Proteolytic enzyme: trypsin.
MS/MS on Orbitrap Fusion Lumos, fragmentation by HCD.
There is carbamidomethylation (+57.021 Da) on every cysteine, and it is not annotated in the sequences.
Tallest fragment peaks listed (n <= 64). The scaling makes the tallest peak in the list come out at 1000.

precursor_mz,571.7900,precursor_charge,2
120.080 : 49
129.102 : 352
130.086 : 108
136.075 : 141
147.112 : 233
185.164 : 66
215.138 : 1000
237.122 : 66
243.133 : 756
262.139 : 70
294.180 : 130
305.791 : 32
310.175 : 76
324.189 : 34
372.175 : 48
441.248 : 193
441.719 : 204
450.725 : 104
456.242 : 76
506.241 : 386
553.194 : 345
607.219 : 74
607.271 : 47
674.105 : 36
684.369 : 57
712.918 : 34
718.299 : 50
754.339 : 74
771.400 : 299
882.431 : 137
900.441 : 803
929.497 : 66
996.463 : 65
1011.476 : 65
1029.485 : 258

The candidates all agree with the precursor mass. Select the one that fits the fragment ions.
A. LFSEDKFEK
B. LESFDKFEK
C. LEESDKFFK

C
b and y ions matched: 5 for A, 6 for B and 11 for C.

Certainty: 99%
Fragment assignments: 215.138 a2, 900.441 y7, 243.133 b2, 506.241 y8-H2O++, 129.102 y1-H2O, 771.400 y6, 1029.485 y8, 147.112 y1, 441.719 y7-H2O++, 441.248 y3, 882.431 y7-H2O, 294.180 y2, 130.086 y1-NH3, 450.725 y7++, 996.463 b8, 1011.476 y8-H2O, 684.369 y5, 120.080 imm. F, 372.175 b3